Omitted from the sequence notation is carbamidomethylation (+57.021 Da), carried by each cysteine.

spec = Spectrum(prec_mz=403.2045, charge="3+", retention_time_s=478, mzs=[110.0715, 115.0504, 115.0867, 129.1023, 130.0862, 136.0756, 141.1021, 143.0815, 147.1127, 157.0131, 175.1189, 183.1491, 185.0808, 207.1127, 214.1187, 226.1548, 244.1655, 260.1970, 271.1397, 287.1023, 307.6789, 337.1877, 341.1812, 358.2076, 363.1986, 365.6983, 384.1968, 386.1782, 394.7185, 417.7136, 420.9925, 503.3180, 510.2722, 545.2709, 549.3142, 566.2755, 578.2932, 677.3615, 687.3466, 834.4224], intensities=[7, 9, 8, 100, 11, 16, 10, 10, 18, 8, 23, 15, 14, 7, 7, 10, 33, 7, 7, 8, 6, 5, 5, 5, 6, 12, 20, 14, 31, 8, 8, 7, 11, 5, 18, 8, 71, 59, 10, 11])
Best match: MK(gg)SDEDKIK 90%
Formula: C49H86N14O19S | Error: +0.2 ppm | Share of listed intensity explained: 26% | Backbone bonds with an ion: 4 of 8 | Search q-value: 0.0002 | Organism: Phaffia rhodozyma | Measured neutral mass: 1206.592 Da
Annotation:
y1-H2O 129.1023
y1-NH3 130.0862
y1 147.1127
y2 260.1970
y5-H2O(2+) 307.6789
y7(2+) 417.7136
y4 503.3180
y7 834.4224

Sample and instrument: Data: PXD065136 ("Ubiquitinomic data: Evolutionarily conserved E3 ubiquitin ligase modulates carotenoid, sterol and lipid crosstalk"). The sample was obtained from Phaffia rhodozyma. Conditions of this sample: strain: CBS 6938; genotype: wild type; material: cells; time: 12 h culture; extract: K-ε-GG ubiquitin remnant peptide enrichment. Protease: trypsin. Which instrument and fragmentation? Q Exactive HF-X and HCD.